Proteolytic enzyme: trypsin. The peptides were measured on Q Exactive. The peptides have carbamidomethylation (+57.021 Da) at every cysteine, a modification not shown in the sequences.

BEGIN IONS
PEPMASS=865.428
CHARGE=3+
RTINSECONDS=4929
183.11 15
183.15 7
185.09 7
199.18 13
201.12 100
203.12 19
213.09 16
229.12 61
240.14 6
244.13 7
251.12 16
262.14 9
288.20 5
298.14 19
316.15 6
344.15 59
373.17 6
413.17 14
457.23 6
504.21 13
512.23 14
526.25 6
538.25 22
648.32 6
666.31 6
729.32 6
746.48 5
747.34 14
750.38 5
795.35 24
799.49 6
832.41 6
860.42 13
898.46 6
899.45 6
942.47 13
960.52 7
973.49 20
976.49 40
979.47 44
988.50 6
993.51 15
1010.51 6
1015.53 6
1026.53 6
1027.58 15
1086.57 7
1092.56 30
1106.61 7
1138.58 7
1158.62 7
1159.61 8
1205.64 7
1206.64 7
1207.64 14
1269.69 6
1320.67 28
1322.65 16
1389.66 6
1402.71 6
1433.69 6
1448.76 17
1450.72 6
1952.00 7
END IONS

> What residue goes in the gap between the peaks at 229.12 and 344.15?
The gap comes to 115.03. The residue that fits is aspartate (D), residue mass 115.03.

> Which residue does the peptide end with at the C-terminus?
Lysine (K).

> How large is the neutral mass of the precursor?
Taking the proton mass 1.00728 off the m/z and then multiplying by 3 gives 2593.262 Da.

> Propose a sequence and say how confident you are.
DLDLSVPDYQKDIILAEQFEDK (strong, 90%)

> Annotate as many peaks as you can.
{"185.09": "int PD-CO", "201.12": "a2", "213.09": "int PD", "229.12": "b2", "244.13": "y2-H2O", "262.14": "y2", "316.15": "a3", "344.15": "b3", "373.17": "y3-H2O", "457.23": "b4", "504.21": "int PDYQ", "526.25": "b5-H2O", "538.25": "y4", "666.31": "y5", "747.34": "int PDYQKD", "795.35": "y6", "976.49": "y16^2", "979.47": "y8", "1092.56": "y9", "1205.64": "y10", "1206.64": "y10 isotope", "1320.67": "y11", "1389.66": "b12", "1448.76": "y12"}

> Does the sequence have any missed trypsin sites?
n = 1; after K11.

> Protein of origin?
Reelin (DPMN_004902, A0A9D4RW06), residues 515 to 536.

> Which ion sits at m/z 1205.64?
At m/z 1205.64: y10, corresponding to the last 10 residues (IILAEQFEDK), charge 1+.

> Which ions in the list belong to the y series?
y2, y4, y5, y6, y8, y9, y10, y11, y12 and y16.